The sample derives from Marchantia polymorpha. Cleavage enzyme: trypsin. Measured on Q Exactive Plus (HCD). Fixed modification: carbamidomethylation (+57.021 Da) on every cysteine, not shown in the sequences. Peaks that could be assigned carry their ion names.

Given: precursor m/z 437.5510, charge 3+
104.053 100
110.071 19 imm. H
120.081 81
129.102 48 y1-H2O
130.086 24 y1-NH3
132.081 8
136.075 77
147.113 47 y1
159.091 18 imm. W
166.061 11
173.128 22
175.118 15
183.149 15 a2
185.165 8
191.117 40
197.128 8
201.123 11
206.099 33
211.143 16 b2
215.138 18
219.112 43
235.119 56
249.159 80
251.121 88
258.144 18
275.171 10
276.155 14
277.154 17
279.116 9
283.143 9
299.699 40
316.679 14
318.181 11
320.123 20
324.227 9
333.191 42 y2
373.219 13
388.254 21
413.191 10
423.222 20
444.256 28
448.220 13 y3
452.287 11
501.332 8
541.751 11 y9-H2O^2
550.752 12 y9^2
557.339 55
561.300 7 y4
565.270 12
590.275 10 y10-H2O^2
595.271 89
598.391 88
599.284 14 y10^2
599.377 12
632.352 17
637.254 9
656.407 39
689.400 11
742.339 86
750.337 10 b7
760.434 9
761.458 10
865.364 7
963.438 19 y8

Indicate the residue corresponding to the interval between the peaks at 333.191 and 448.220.
The gap equals 115.029 and corresponds to aspartate (D), which has a residue mass of 115.027.

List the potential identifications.
IPHTADDLDWK
Probability: 99%

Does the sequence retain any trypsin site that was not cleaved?
The peptide contains none.

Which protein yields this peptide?
Uncharacterized protein (AXG93_2116s1280, A0A176VM65), residues 325 to 335; the same sequence is also encoded elsewhere (other genes: 1).

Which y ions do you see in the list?
y1, y2, y3, y4, y8, y9 and y10.